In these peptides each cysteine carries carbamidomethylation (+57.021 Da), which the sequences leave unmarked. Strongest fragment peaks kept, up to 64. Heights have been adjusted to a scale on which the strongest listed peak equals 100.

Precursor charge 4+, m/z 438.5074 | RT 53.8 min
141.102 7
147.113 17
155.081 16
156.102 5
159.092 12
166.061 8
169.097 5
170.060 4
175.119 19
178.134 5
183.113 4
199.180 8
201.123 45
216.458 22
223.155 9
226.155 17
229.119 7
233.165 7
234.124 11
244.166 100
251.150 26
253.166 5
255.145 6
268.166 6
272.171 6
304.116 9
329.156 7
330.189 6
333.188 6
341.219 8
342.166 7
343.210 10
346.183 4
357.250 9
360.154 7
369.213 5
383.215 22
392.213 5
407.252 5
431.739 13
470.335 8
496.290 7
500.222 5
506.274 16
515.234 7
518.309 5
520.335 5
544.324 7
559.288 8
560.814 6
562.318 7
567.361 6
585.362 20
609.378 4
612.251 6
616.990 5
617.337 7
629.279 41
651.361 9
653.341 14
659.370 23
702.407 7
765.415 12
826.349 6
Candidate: LHPGLLEALRPHLER, 99%
Mods: none
Chemical formula: C79H131N25O20
Theoretical neutral mass: 1750.0002 Da
Intensity explained: 16%
Cleavages seen: 7 of 14
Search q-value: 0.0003
Protein: Torsin-3A (TOR3A, F6R1P1)
Measured neutral mass: 1750.000 Da
Stretches of unproven order: L1-H2, G4-L5, A8-R10, P11-E14
Peak labels:
y(1): 175.119
y(5): 651.361
y(8)++: 496.290
y(9)++: 560.814
y(12)++: 702.407
b(2): 251.150
b(5): 518.309
b(3)-H2O: 330.189
b(12)-NH3++: 659.370
a(2): 223.155
Likely co-fragmented peptide: GRDWNVDLIPK, charge 3, m/z 438.24; its peaks: y(1) 147.113, y(2) 244.166, b(3) 329.156, y(3) 357.250, y(4) 470.335, b(4) 515.234, y(5) 585.362, b(5) 629.279

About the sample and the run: The sample under study is from Bos taurus. Experimental condition: material: anterior pituitary; time: 21 weeks of age. Proteolytic enzyme: trypsin. The spectra come from Q Exactive HF, and fragmentation was by HCD.